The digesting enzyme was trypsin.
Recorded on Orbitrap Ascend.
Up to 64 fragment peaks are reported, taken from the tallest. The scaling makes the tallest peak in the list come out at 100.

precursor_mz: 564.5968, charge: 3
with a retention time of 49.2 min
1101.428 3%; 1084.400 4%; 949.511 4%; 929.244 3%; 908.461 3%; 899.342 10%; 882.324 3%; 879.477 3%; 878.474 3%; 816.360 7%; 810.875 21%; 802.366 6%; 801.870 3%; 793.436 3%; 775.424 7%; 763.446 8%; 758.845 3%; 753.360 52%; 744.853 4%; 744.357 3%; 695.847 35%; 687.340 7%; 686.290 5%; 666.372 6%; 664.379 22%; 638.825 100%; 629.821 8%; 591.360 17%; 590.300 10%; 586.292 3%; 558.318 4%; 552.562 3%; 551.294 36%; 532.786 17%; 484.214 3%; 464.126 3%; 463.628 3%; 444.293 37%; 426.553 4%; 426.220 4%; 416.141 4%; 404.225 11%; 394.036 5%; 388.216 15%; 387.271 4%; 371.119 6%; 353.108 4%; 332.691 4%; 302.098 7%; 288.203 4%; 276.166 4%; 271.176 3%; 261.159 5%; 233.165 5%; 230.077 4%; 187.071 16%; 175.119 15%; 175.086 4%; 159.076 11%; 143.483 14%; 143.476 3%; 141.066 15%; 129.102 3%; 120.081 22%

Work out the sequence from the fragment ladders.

The precursor at m/z 564.5968, charge 3+, has a neutral mass of 1690.769 Da.

The y ions, taken from the C-terminus, build up from water plus a proton (19.018):
y1 175.119: +156.101 = R
y2 288.203: +113.084 = L/I
y3 387.271: +99.068 = V
y4 444.293: +57.022 = G
y5 591.360: +147.067 = F
y? 793.436: +202.076 = possibly A + M, or D + S, or T + T
y? 908.461: +115.025 = D
Last y -> MH+ (whole peptide): 783.31 = a stretch of undetermined residues

For the b series, read from the N-terminus and start from a proton (1.007):
b? 187.071: +186.064 = possibly W, or A + D, or E + G
b? 302.098: +115.027 = D
b? 416.141: +114.043 = N
b? 899.342: +483.201 = a stretch of undetermined residues
b? 1101.428: +202.086 = possibly A + M, or T + T

Across the two ladders, b 416.141 to the complement of y 908.461: 368.18 = a stretch of undetermined residues

These steps get as far as [186.064]DN[368.18]D[202.086]FGVLR, leaving the gaps open. L = Leu or Ile.

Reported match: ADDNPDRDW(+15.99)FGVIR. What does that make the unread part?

AD accounts for the 186.064 gap (calc. 186.064).
PDR accounts for the 368.18 gap (calc. 368.181).
W(+15.99) accounts for the 202.086 gap (calc. 202.074).
Peptide mass: 1690.770 Da (calculated).

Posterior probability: 90%
Annotated peaks: immonium F (120.081) | a2 (159.076) | y1 (175.119) | b2 (187.071) | internal DN (230.077) | y2-NH3 (271.176) | y2 (288.203) | b3 (302.098) | y3 (387.271) | b4 (416.141) | y4 (444.293) | internal PDRD (484.214) | y8^2 (532.786) | y9^2 (590.300) | y5 (591.360) | y10-H2O^2 (629.821) | y10^2 (638.825) | internal PDRDW(+15.99) (686.290) | y11^2 (695.847) | y12-H2O^2 (744.357) | y12-NH3^2 (744.853) | y12^2 (753.360) | y6 (793.436) | y13-H2O^2 (801.870) | y13-NH3^2 (802.366) | y13^2 (810.875) | b8-NH3 (882.324) | b8 (899.342) | y7 (908.461) | b9-NH3 (1084.400) | b9 (1101.428)